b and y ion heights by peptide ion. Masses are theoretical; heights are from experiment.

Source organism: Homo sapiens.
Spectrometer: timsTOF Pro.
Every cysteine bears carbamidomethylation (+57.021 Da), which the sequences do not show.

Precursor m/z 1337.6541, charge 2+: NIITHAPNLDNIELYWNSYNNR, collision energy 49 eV
566.27 54.8 [y4]
579.32 34.7 [b5]
650.36 100.0 [b6]
767.34 35.5 [y6]
953.42 68.6 [y7]
974.54 78.2 [b9]
1116.49 21.0 [y8]
1229.57 41.1 [y9]
1585.74 41.1 [y12]

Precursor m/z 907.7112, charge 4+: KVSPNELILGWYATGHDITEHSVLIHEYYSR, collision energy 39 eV
228.17 100.0 [b2]
526.31 43.8 [b10^2]
588.28 29.2 [y4]
655.34 33.3 [b6]
717.32 60.4 [y5]
768.43 12.0 [b7]
817.40 62.5 [y13^2]
854.38 67.7 [y6]
873.94 38.0 [y14^2]
881.51 62.5 [b8]
931.46 65.1 [y15^2]
967.46 39.1 [y7]
994.59 47.4 [b9]
998.02 22.9 [b18^2]
999.99 19.3 [y16^2]
1028.50 31.8 [y17^2]
1048.54 99.0 [b19^2]
1051.61 32.3 [b10]
1080.55 35.4 [y8]
1114.54 42.2 [y19^2]
1196.07 31.2 [y20^2]
1289.11 25.5 [y21^2]
1317.62 80.2 [y22^2]
1374.16 67.7 [y23^2]
1387.73 75.5 [b25^2]

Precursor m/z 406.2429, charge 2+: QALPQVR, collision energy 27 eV
274.19 17.6 [y2]
313.19 22.5 [b3]
402.25 51.0 [y3]
499.30 100.0 [y4]
612.38 42.2 [y5]
683.42 17.8 [y6]

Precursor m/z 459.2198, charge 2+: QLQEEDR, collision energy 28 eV
290.15 66.9 [y2]
419.19 100.0 [y3]
548.23 73.1 [y4]
676.29 37.9 [y5]
789.37 40.0 [y6]

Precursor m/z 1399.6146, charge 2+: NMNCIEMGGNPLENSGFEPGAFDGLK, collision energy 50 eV
317.22 86.9 [y3]
360.13 67.1 [b3]
432.25 50.3 [y4]
520.16 71.5 [b4]
579.31 51.8 [y5]
633.25 69.3 [b5]
762.29 45.3 [b6]
804.43 100.0 [y8]
893.33 39.4 [b7]
933.47 55.5 [y9]
950.35 34.3 [b8]
1080.54 35.8 [y10]
1121.42 36.5 [b10]
1137.56 38.0 [y11]
1224.59 38.7 [y12]
1338.63 52.5 [y13]
1460.60 58.4 [b13]
1677.81 32.1 [y16]

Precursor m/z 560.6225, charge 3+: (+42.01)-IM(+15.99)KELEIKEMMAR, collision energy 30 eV
383.19 85.1 [y6^2]
504.25 100.0 [y8^2]
508.24 86.6 [y4]
522.29 44.1 [b8^2]
560.80 100.0 [y9^2]
586.82 91.4 [b9^2]
637.28 59.9 [y5]
689.37 93.7 [y11^2]
753.37 96.0 [b12^2]
765.37 57.5 [y6]
802.40 72.5 [b6]
915.49 7.1 [b7]
1043.58 100.0 [b8]

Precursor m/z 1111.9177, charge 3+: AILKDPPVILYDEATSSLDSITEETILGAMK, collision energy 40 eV
278.15 91.7 [y2]
349.19 66.0 [y3]
406.21 53.5 [y4]
519.30 48.6 [y5]
541.33 63.2 [b5]
632.38 64.6 [y6]
669.89 79.2 [b12^2]
734.41 16.7 [b13^2]
735.44 9.0 [b7]
769.93 100.0 [b14^2]
820.45 75.7 [b15^2]
834.51 63.9 [b8]
862.47 47.9 [y8]
907.48 8.3 [b17^2]
947.59 30.6 [b9]
964.02 56.9 [b18^2]
991.51 33.3 [y9]
1021.54 48.6 [b19^2]
1060.68 79.9 [b10]
1065.05 67.4 [b20^2]
1092.56 57.6 [y10]
1121.60 7.6 [b21^2]
1172.12 72.2 [b22^2]
1292.68 44.4 [y12]
1351.69 68.8 [b25^2]
1520.79 59.0 [y14]
1639.89 32.6 [b15]